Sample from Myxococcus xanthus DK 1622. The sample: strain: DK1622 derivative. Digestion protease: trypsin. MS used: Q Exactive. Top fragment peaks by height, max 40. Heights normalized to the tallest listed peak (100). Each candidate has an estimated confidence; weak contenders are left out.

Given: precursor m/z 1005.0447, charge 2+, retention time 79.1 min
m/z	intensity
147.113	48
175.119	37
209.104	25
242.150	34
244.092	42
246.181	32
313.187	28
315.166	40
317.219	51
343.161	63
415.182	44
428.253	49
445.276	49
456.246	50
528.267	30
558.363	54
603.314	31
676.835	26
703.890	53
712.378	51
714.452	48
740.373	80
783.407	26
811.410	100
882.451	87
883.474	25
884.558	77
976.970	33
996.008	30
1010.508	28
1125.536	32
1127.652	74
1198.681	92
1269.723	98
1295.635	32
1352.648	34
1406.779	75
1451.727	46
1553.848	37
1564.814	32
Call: GADVLFHAAGADGIGVIQAVK (0.99)
Modifications: none | Chemical formula: C90H145N25O27 | Calculated mass: 2008.0742 Da | Mass error: +0.3 ppm | Matched intensity: 87% | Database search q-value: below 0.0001 | From protein: Lipoprotein, BMP family (MXAN_5711, Q1D0H4) | Precursor neutral mass: 2008.075 Da | Order taken from the database: G1-D3, G10-A11, G13-I14
What each peak is: y(1)+ = 147.11, int HA = 209.10, int IQ = 242.15, b(3)+ = 244.09, y(2)+ = 246.18, int IQA = 313.19, a(4)+ = 315.17, y(3)+ = 317.22, b(4)+ = 343.16, y(4)-NH3+ = 428.25, y(4)+ = 445.28, b(5)+ = 456.25, y(5)+ = 558.36, b(6)+ = 603.31, b(15)++ = 676.84, y(15)++ = 703.89, a(7)+ = 712.38, y(7)+ = 714.45, b(7)+ = 740.37, b(8)+ = 811.41, b(9)+ = 882.45, y(9)+ = 884.56, b(11)+ = 1010.51, b(12)+ = 1125.54, y(12)+ = 1127.65, y(13)+ = 1198.68, y(14)+ = 1269.72, b(14)+ = 1295.64, y(15)+ = 1406.78, b(16)+ = 1451.73, y(16)+ = 1553.85, b(17)+ = 1564.81